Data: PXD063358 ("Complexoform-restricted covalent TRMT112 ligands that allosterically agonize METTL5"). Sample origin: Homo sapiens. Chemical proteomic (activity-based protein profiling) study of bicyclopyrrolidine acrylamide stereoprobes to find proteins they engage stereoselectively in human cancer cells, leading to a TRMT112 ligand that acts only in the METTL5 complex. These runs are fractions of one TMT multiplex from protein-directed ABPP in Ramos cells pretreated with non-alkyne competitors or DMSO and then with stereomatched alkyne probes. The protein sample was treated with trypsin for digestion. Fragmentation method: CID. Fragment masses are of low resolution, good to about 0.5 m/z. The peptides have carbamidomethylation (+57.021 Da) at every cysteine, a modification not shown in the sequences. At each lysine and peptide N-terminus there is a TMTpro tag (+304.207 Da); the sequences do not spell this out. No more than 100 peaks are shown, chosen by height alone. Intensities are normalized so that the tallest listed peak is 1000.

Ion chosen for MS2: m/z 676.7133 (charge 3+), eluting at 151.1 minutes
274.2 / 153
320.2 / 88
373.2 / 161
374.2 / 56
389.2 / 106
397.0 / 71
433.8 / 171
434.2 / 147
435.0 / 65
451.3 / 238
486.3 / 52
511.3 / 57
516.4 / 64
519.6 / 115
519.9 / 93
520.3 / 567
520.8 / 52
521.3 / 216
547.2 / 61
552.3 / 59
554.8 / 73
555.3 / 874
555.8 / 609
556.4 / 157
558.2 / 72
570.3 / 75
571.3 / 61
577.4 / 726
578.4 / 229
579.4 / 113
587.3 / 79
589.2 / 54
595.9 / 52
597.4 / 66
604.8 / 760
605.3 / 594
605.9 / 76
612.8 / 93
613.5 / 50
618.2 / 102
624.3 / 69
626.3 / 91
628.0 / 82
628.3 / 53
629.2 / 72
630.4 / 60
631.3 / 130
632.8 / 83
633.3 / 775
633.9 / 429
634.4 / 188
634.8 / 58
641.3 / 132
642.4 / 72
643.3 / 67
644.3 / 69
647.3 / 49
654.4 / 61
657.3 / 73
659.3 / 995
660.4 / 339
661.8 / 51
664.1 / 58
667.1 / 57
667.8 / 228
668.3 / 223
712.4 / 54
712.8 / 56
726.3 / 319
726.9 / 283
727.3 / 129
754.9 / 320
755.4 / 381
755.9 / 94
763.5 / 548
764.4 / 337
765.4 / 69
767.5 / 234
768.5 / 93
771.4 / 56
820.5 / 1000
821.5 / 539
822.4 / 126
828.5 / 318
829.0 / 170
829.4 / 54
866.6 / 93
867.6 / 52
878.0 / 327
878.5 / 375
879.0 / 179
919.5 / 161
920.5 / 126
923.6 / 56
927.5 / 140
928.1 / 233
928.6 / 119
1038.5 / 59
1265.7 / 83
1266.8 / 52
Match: TFTIVGDAVGWGFVVR (confident, 99%)
Mods: only the fixed ones | Chemical formula: C90[13C]7H147N21[15N]2O24 | Error: +0.8 ppm | Explained intensity: 49% | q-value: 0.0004 | Protein match: DEP domain-containing mTOR-interacting protein (DEPTOR, Q8TB45) | Protein positions: 330-345 | Taxon: Homo sapiens | Order taken from the database: T1-T3
Explained peaks:
m/z 820.5: y7
m/z 555.3: b8 2+
m/z 633.3: b10 2+
m/z 604.8: b9 2+
m/z 577.4: y5
m/z 520.3: y4
m/z 763.5: y6
m/z 821.5: y7 M+1
m/z 755.4: b12 2+
m/z 764.4: y6 M+1
m/z 878.0: b14 2+
m/z 726.3: b11 2+
m/z 828.5: b13 2+
m/z 767.5: b4
m/z 578.4: y5 M+1
m/z 433.8: b5 2+
m/z 373.2: y3
m/z 919.5: y8
m/z 274.2: y2
m/z 927.5: b15 2+
m/z 631.3: y12 2+
m/z 866.6: b5
m/z 768.5: b4 M+1
m/z 1265.7: b10
m/z 654.4: b3
m/z 1038.5: b7
m/z 923.6: b6
m/z 374.2: y3 M+1
m/z 1266.8: b10 M+1
m/z 867.6: b5 M+1
m/z 595.9: b9-H2O 2+